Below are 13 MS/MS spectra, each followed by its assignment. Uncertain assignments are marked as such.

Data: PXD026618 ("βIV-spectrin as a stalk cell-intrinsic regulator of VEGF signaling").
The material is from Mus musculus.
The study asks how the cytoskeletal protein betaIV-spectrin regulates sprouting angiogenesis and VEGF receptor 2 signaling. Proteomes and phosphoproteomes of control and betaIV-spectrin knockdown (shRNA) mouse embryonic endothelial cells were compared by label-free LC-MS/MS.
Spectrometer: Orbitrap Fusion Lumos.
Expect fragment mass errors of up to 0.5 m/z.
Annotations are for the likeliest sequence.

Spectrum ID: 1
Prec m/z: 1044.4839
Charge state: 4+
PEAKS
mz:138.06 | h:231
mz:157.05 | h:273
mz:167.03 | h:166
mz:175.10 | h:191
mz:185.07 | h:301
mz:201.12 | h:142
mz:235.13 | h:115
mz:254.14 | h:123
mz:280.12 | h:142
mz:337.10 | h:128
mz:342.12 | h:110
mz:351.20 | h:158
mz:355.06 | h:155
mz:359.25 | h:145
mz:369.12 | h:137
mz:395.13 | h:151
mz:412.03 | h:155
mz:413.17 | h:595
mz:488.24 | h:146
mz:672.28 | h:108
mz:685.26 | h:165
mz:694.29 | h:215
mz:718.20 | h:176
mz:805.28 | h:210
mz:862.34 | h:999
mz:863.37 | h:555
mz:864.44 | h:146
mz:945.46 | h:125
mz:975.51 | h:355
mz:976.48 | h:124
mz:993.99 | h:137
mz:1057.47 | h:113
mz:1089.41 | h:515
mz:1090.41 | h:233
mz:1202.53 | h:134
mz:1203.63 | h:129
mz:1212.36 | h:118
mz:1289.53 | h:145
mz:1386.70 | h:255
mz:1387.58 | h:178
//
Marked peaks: -
Putative IDs: not identified

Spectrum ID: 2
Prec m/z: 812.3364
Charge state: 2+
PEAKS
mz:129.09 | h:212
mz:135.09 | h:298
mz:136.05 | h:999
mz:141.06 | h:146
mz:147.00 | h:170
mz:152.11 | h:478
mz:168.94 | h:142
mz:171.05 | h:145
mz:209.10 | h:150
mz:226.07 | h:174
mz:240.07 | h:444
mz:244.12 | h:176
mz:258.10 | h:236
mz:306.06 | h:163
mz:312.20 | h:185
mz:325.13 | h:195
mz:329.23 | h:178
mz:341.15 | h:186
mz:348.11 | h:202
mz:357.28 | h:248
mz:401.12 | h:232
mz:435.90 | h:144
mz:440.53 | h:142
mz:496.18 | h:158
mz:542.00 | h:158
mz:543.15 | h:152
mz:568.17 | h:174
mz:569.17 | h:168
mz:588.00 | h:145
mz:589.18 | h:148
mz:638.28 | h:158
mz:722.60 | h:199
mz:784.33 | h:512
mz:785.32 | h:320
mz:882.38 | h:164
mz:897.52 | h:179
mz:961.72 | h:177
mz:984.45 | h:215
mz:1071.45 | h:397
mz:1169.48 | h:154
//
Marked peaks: 171.05 = b2-H3PO4, 258.10 = b3-H3PO4, 357.28 = b4-H3PO4, 401.12 = y3, 542.00 = b5 or y9^2, 568.17 = y4, 784.33 = y7-H3PO4, 785.32 = y7-H3PO4+i, 882.38 = y7, 897.52 = y8-H3PO4, 984.45 = y9-H3PO4, 1071.45 = y10-H3PO4, 1169.48 = y10
Putative IDs:
* TS[+79.9663]SVSSISQVS[+79.9663]PER: likely, 65%
* T[+79.9663]SSVSSISQVS[+79.9663]PER: long shot, 25%
* TSS[+79.9663]VSSISQVS[+79.9663]PER: long shot, 10%
Same sequence; the site is what is uncertain.
Protein's organism: Mus musculus

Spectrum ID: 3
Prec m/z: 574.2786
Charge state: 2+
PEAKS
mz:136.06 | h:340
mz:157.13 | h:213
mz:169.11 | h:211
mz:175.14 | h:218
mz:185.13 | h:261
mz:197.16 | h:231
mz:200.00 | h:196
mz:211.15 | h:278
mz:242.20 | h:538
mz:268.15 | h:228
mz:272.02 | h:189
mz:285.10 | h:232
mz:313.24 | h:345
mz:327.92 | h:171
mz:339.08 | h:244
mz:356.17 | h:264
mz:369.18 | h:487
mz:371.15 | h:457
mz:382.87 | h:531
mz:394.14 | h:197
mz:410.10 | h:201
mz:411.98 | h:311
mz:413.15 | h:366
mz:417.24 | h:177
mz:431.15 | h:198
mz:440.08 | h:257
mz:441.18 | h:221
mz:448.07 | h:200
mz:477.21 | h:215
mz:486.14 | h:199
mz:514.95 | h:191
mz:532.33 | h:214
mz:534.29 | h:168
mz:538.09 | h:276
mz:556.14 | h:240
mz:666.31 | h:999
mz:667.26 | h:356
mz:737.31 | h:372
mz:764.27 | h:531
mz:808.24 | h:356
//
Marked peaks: 157.13 = y1-H2O, 175.14 = y1, 242.20 = b3, 285.10 = a4 or y5-H3PO4^2, 313.24 = b4, 369.18 = y7-H3PO4^2, 371.15 = y3, 382.87 = y6^2, 440.08 = y4-H3PO4, 538.09 = y4, 666.31 = y6-H3PO4, 667.26 = y5, 737.31 = y7-H3PO4, 764.27 = y6, 808.24 = y8-H3PO4
Putative IDs:
* AGLAAPES[+79.9663]PVR: near certain, 99%
Calculated mass: 1146.5434 Da
Protein's organism: Mus musculus
Order not shown by the fragments: A1-L3, P9-V10

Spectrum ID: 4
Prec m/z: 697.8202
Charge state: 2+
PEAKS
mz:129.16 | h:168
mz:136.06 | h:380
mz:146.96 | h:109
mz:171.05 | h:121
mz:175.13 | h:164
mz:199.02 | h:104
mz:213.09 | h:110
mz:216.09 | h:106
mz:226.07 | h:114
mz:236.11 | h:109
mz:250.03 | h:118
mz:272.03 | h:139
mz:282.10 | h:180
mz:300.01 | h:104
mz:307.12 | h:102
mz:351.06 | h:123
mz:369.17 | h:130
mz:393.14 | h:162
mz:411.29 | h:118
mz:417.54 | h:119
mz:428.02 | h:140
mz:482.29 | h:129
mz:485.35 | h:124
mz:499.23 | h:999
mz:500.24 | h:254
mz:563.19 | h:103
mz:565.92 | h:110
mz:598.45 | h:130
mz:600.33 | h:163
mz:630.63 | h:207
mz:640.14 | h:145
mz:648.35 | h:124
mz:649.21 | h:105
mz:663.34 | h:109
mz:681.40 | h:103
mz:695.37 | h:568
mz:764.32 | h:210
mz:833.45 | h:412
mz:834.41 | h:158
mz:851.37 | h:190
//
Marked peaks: 175.13 = y1, 199.02 = b2-NH3, 216.09 = b2, 272.03 = y2-NH3, 300.01 = b3-NH3, 428.02 = b4-H2O, 482.29 = y4-NH3, 499.23 = y4, 500.24 = y4+i, 598.45 = y5, 695.37 = y6, 764.32 = y7-H3PO4, 851.37 = y8-H3PO4
Putative IDs:
* QSTESS[+79.9663]PVPLNR: very likely, 85%
* QSTES[+79.9663]SPVPLNR: long shot, 10%
Same sequence; the site is what is uncertain.
Calculated mass: 1393.6239 Da
Protein's organism: Mus musculus
Order not shown by the fragments: Q1-S2, T3-S6, P9-N11

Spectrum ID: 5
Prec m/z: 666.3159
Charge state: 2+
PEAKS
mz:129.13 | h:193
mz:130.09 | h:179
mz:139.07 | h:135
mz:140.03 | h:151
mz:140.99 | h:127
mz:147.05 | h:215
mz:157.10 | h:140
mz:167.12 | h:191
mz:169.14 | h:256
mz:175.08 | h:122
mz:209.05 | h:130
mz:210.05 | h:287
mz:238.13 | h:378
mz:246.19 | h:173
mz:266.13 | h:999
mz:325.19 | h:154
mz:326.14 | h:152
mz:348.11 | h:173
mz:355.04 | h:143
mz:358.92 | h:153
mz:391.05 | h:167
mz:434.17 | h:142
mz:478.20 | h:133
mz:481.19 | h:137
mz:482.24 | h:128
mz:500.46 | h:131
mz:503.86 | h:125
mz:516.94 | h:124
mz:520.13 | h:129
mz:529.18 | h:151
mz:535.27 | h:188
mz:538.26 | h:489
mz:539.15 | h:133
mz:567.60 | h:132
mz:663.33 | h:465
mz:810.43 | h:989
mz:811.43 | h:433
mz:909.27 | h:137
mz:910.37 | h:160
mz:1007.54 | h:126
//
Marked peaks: 129.13 = y1-H2O, 147.05 = y1, 246.19 = y2, 325.19 = b4-H3PO4, 434.17 = y4, 503.86 = y10^2, 535.27 = y5, 538.26 = y11-H3PO4^2, 663.33 = y7, 810.43 = y8, 811.43 = y8+i
Putative IDs:
* ASS[+79.9663]PVFGATSTVK: very likely, 90%
* AS[+79.9663]SPVFGATSTVK: long shot, 10%
Same sequence; the site is what is uncertain.
Calculated mass: 1330.6170 Da
Protein's organism: Mus musculus
Order not shown by the fragments: A1-S3, P4-V5, G7-A8, S10-T11

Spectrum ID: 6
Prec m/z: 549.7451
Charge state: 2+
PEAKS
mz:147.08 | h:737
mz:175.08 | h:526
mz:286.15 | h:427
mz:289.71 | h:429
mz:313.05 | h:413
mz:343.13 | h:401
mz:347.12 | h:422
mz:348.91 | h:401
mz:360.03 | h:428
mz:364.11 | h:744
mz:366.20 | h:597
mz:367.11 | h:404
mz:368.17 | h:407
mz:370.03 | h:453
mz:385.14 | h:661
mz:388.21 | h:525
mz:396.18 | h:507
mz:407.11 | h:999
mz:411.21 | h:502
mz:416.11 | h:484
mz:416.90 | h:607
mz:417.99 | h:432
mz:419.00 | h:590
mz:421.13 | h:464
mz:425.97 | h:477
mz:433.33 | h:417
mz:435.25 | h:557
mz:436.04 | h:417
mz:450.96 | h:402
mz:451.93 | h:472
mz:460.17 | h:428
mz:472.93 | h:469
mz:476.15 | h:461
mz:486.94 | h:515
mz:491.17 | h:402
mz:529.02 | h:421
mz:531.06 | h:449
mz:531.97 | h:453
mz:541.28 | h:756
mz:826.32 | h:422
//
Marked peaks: 147.08 = a2, 175.08 = y1 or b2, 347.12 = b4, 385.14 = y3, 460.17 = b5, 826.32 = b9-H3PO4 or y8-H3PO4
Putative IDs:
* SSGDLSS[+79.9663]PIR: likely, 65%
* SSGDLS[+79.9663]SPIR: long shot, 30%
Same sequence; the site is what is uncertain.
Protein's organism: Mus musculus

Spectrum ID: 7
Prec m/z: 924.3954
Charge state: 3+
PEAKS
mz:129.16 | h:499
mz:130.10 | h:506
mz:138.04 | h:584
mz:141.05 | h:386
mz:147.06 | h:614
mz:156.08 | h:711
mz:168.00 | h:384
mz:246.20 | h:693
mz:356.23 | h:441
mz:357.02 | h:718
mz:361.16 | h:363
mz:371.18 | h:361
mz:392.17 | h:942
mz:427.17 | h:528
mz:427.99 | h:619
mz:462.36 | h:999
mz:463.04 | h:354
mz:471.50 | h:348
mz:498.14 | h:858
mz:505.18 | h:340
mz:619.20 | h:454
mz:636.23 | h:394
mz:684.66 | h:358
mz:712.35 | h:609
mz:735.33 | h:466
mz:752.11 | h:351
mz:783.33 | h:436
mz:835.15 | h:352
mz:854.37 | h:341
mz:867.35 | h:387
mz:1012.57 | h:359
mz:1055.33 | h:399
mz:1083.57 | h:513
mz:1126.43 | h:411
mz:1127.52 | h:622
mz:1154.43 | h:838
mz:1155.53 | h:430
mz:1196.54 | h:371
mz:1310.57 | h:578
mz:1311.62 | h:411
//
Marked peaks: -
Putative IDs: no peptide assigned

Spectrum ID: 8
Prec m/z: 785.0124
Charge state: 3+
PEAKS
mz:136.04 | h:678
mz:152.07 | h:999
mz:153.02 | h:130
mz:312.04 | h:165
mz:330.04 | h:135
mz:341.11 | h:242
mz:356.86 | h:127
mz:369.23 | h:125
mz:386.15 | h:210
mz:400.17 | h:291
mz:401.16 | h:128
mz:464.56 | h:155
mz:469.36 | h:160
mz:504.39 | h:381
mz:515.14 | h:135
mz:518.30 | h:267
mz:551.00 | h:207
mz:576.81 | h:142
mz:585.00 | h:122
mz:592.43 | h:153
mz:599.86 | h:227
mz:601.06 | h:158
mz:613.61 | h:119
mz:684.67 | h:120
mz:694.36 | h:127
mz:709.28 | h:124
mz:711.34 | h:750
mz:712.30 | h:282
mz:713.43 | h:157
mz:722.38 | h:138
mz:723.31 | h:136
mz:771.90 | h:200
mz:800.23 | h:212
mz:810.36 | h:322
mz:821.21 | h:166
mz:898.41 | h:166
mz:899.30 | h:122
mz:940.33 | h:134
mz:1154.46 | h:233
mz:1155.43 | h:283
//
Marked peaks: -
Putative IDs: no reliable match

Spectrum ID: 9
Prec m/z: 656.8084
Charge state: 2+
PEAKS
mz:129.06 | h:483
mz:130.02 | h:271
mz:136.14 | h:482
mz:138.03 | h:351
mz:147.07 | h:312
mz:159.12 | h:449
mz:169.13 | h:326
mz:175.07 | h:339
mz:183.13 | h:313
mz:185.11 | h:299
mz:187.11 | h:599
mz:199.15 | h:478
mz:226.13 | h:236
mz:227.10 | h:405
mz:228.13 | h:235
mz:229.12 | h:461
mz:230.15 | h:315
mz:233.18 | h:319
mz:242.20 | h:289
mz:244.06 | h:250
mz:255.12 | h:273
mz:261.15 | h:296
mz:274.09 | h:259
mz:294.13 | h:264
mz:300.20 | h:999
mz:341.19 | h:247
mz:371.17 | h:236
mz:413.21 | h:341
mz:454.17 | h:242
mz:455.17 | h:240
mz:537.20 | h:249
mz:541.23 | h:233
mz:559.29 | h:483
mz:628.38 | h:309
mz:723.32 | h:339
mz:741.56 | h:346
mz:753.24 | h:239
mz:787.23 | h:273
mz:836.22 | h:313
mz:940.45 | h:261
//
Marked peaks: -
Putative IDs: unidentified

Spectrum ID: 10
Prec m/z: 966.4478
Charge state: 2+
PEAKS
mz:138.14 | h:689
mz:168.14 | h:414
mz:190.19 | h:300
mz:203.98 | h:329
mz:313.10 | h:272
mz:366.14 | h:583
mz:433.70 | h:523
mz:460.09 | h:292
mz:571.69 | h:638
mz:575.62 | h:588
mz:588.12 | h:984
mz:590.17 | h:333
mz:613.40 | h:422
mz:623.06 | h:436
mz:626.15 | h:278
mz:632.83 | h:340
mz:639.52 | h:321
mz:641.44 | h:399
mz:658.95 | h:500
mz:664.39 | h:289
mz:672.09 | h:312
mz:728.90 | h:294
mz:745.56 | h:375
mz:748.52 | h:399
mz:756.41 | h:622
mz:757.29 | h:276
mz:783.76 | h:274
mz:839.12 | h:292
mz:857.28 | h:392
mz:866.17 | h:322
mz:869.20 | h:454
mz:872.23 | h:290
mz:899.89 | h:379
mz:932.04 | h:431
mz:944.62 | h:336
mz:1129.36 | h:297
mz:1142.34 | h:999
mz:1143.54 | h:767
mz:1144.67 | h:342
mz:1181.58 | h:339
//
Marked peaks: -
Putative IDs: no reliable match

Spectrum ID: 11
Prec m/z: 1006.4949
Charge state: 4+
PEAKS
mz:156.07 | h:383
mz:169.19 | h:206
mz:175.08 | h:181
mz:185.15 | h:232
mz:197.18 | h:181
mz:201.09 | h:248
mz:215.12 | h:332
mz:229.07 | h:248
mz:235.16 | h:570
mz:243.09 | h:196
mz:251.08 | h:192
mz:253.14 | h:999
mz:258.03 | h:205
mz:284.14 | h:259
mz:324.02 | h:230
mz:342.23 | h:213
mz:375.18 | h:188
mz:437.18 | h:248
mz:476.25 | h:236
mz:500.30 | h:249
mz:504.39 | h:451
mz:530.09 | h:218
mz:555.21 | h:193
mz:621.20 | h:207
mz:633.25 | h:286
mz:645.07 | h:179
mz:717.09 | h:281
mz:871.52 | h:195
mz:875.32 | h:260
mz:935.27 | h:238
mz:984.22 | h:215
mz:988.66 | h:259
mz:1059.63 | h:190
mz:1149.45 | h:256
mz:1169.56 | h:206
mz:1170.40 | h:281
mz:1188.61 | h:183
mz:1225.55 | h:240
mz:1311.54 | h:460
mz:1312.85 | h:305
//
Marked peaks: -
Putative IDs: no reliable match

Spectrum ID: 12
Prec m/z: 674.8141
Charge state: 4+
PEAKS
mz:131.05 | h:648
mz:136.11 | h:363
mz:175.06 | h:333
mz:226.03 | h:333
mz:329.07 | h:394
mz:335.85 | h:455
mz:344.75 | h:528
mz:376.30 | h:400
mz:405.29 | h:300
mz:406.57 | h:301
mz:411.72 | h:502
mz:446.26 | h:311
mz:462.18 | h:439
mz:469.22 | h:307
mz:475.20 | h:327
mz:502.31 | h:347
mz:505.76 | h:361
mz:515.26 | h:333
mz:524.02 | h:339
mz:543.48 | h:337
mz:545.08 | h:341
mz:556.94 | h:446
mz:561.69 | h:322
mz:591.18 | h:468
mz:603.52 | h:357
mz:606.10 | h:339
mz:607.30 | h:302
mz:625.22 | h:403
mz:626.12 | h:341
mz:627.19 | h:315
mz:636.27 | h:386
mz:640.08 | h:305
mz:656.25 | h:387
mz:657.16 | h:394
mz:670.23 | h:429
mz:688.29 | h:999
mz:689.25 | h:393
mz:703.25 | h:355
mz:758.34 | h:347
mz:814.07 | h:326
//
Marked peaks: -
Putative IDs: unidentified

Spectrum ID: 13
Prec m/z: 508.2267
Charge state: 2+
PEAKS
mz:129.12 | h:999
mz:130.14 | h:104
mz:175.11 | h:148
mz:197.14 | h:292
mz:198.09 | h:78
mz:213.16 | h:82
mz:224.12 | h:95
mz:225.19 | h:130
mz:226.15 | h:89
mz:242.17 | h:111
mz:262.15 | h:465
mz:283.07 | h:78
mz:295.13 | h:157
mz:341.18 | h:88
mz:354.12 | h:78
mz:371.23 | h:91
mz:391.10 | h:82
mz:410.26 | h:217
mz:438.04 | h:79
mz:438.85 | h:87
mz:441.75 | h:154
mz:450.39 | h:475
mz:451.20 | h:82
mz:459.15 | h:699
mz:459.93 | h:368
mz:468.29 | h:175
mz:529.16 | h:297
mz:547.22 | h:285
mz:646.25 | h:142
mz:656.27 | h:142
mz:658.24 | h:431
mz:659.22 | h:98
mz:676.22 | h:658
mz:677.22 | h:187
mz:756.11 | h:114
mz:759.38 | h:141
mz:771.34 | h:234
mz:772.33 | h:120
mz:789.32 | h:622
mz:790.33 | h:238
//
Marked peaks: 175.11 = y1, 224.12 = b2-H2O, 225.19 = b2-NH3, 242.17 = b2, 262.15 = y2, 354.12 = b3-NH3, 371.23 = b3, 391.10 = y3, 459.15 = precursor-H3PO4^2, 547.22 = y5-H3PO4, 656.27 = b6-H3PO4, 676.22 = y6-H3PO4, 677.22 = y6-H3PO4+i, 789.32 = y7-H3PO4, 790.33 = y7-H3PO4+i
Putative IDs:
* KLES[+79.9663]SESR: toss-up, 50%
* KLESS[+79.9663]ESR: toss-up, 50%
Same sequence; the site is what is uncertain.
Protein's organism: Mus musculus